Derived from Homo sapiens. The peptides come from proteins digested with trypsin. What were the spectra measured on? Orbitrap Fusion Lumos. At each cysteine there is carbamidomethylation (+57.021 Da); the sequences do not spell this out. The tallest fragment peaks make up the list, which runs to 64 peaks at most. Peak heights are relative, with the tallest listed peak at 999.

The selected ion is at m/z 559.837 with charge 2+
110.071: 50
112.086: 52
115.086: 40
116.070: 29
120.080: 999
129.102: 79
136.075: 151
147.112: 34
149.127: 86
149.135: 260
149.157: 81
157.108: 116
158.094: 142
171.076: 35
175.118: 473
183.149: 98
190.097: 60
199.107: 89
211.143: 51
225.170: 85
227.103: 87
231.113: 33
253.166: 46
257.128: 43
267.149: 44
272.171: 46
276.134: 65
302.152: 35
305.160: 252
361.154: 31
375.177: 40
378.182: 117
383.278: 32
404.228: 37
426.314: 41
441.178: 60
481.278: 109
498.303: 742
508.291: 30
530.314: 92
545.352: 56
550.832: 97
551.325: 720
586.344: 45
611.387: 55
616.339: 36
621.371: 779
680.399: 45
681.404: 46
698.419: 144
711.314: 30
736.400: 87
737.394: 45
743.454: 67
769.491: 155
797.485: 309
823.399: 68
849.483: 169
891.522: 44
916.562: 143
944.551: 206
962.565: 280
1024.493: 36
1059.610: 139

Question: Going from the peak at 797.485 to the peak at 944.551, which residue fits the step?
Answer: Gap 147.066: phenylalanine (F), residue mass 147.068.

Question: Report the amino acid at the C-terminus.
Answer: Arginine [R].

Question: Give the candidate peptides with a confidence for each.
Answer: RLLDLSVFR
How sure: 99%

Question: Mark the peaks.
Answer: y1 +R = 175.118; y4 +SVF = 508.291; y5 +L = 621.371; y6 +D = 736.400; y7 +L = 849.483; y8 +L = 962.565; b3 +RLL = 383.278; b4 +D = 498.303; b5 +L = 611.387; b6 +S = 698.419; b7 +V = 797.485; b8 +F = 944.551; y1-H2O = 157.108; y1-NH3 = 158.094; y2-NH3 = 305.160; y3-NH3 = 404.228; b2-NH3 = 253.166; b4-NH3 = 481.278; a7 = 769.491; a8 = 916.562; p-H2O 2+ = 550.832; p-NH3 2+ = 551.325; immonium R-NH3 = 112.086; immonium F = 120.080

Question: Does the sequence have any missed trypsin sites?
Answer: 1 in total, after R1.

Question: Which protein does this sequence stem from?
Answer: Monocarboxylate transporter 4 (SLC16A3, O15427), residues 216 to 224.

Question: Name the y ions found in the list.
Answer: y1, y4, y5, y6, y7 and y8.

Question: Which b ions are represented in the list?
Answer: b3, b4, b5, b6, b7 and b8.